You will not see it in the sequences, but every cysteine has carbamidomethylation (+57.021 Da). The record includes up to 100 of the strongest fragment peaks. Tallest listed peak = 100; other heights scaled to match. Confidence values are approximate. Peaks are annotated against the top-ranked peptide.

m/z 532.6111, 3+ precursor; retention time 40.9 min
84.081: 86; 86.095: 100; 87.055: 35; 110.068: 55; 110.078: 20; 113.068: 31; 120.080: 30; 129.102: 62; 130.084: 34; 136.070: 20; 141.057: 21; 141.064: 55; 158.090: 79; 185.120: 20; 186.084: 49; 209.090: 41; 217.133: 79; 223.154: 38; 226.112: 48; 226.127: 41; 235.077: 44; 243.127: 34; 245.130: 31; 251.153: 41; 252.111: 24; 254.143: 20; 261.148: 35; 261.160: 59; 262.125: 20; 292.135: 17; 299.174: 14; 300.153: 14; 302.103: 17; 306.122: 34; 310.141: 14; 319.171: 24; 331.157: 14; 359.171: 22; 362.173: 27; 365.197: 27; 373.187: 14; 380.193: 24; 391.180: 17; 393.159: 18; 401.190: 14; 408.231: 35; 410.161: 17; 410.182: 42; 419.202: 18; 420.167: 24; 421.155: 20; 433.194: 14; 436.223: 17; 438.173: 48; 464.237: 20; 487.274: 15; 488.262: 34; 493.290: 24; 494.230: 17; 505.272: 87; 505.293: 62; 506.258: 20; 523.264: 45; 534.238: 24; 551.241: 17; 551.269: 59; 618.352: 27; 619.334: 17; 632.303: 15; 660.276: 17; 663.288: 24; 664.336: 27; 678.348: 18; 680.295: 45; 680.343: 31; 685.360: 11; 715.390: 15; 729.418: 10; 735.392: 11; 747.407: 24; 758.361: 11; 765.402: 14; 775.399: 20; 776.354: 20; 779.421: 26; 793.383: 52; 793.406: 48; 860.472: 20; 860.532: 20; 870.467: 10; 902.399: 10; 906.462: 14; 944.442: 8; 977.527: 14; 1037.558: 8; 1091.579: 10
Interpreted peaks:
261.160  y(2) +NK
408.231  y(3) +F
505.272  y(4) +P
618.352  y(5) +I
747.407  y(6) +E
860.472  y(7) +I
186.084  b(2) +NA
299.174  b(3) +L
129.102  y(1)-H2O
130.084  y(1)-NH3
365.197  y(6)-H2O^2
87.055  a(1)
158.090  a(2)
300.153  int. ALD
359.171  int. PFN
380.193  int. HIE
438.173  int. DANH
84.081  imm K-NH3
86.095  imm L/I
120.080  imm F
Peptide candidates: {"NALDANHIEIPFNK": "99%"}
Chemical formula: C71H110N20O22
Monoisotopic mass: 1594.8104 Da
Error: +0.7 ppm
Bonds covered: 8 of 13
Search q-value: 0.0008

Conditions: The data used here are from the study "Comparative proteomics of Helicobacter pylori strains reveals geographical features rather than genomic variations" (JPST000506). Proteolysis was carried out with trypsin.